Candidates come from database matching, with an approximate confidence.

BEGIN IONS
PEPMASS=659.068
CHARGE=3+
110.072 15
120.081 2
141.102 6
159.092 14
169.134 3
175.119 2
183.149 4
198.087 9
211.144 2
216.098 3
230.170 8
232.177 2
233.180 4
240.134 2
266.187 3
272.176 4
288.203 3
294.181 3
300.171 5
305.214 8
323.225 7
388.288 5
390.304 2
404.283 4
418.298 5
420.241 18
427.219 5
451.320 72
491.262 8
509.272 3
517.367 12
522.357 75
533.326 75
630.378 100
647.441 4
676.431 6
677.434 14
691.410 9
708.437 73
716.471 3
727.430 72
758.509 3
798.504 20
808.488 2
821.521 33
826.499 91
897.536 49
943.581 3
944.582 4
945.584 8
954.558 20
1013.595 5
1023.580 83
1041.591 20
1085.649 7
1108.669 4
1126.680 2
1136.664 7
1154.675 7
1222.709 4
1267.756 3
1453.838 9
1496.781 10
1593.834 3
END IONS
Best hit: [+304.2071]-DLPPVAGSIIWAK[+304.2071]
Probability correct: 99%
Calculated monoisotopic mass: 1974.1799 Da | Explained intensity: 84% | Protein's organism: Python bivittatus | Neutral mass: 1974.182 Da | Stretches of unproven order: none
Peaks accounted for:
m/z 451.320: y1 +K[+304.2071]
m/z 522.357: y2 +A
m/z 708.437: y3 +W
m/z 821.521: y4 +I
m/z 420.241: b1 +[+304.2071]-D
m/z 533.326: b2 +L
m/z 630.378: b3 +P
m/z 727.430: b4 +P
m/z 826.499: b5 +V
m/z 897.536: b6 +A
m/z 954.558: b7 +G
m/z 1041.591: b8 +S
m/z 1154.675: b9 +I
m/z 1267.756: b10 +I
m/z 1453.838: b11 +W
m/z 691.410: y3-17
m/z 808.488: b5-18
m/z 1023.580: b8-18
m/z 1136.664: b9-18
m/z 798.504: a5
m/z 1013.595: a8
m/z 1126.680: a9
m/z 183.149: LP-28 internal
m/z 198.087: AGS-18 internal
m/z 211.144: LP internal
m/z 216.098: AGS internal
m/z 272.176: IW-28 internal
m/z 294.181: PPV internal
m/z 300.171: IW internal
m/z 509.272: PPVAGS internal
m/z 159.092: immonium W
m/z 305.214: cleaved tag

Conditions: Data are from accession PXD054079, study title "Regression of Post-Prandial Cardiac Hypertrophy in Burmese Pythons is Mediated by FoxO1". Sample source (organism): Python bivittatus. The enzyme used for digestion was trypsin. Measurements were performed with Q Exactive HF-X as the instrument. Peaks come from MaxQuant's processed lists, in which most multiply charged fragments are given as 1+.